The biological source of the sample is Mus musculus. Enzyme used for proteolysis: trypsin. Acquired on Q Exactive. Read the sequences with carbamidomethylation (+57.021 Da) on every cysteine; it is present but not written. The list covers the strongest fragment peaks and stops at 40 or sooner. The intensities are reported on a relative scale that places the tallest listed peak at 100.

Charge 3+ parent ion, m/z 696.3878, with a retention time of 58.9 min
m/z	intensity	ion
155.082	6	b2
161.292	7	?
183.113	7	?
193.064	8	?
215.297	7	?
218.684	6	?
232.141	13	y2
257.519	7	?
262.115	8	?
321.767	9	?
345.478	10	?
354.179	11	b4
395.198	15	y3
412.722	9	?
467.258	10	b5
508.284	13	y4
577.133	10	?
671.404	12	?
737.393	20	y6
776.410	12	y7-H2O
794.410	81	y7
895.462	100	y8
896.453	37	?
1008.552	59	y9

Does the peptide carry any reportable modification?
Negative.

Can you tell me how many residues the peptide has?
Residue count: 20.

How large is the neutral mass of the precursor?
2086.142 Da. Working: subtract the proton mass 1.00728 from the m/z, then multiply by 3.

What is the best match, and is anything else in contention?
1. GPQALSTPTLLLTGTQLYGR - 0.99

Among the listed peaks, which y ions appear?
y2, y3, y4, y6, y7, y8 and y9.

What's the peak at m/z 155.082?
m/z 155.082 = b2; the first 2 residues (GP), charge 1+.

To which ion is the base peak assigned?
m/z 895.462 is identified as y8, representing the last 8 residues (TGTQLYGR), charge 1+.

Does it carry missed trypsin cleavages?
Missed sites: 0.